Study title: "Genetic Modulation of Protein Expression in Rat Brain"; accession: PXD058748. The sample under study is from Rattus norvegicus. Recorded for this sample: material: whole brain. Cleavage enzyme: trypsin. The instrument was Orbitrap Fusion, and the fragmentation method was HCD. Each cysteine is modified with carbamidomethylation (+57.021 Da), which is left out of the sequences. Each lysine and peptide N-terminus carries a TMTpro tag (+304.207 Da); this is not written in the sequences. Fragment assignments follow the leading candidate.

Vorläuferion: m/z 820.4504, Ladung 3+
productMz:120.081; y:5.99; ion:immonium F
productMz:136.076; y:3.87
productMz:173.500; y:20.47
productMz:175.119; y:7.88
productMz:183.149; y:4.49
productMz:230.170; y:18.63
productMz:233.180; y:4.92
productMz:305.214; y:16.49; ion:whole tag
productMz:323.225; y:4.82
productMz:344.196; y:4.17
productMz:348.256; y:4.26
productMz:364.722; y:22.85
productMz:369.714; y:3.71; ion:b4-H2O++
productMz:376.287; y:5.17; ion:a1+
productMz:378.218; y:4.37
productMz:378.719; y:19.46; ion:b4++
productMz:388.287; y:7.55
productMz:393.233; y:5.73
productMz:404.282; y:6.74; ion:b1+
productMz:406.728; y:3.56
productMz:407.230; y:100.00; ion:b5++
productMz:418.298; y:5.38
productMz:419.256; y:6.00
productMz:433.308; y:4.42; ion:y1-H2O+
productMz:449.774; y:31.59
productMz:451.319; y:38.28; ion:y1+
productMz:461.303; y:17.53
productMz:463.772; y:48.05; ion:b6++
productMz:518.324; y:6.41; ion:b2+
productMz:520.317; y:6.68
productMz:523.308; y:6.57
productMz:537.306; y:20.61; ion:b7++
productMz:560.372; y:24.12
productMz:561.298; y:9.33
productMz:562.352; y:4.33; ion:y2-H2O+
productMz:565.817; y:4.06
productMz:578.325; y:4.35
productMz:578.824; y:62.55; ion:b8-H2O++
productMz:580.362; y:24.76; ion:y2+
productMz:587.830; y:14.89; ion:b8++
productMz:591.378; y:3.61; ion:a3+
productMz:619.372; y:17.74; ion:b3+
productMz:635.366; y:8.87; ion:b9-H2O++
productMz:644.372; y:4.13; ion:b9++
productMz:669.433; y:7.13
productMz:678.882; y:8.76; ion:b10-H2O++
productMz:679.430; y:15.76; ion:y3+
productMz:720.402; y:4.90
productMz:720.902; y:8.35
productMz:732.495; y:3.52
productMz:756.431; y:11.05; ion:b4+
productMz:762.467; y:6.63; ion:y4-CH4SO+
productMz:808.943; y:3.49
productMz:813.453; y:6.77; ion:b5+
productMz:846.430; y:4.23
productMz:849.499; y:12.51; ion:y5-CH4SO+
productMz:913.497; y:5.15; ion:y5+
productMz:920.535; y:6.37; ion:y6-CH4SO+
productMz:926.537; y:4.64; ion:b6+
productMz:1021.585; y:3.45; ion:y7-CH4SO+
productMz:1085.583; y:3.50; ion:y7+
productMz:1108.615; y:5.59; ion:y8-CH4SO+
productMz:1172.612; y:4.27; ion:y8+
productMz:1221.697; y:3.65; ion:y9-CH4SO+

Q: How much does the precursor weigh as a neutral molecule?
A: Taking the proton mass 1.00728 off the m/z and then multiplying by 3 gives 2458.329 Da.

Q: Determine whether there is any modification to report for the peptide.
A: Yes - oxidation on M14.

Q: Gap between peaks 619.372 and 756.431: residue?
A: With a residue mass of 137.059, histidine (H) matches the gap of 137.059.

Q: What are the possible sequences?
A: VNTHGIFTISTASM[Oxidation]VEK
Assignment confidence: very strong, 99%

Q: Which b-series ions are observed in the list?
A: b1, b2, b3, b4, b5, b6, b7, b8 and b9.

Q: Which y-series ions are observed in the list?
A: y1, y2, y3, y5, y7 and y8.

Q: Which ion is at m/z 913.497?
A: m/z: 913.497 | Ion: y5+ | Description: the last 5 residues (SMVEK), charge 1+

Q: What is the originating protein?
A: Heat shock protein 105 kDa (Hsph1, Q66HA8), residues 484 to 500.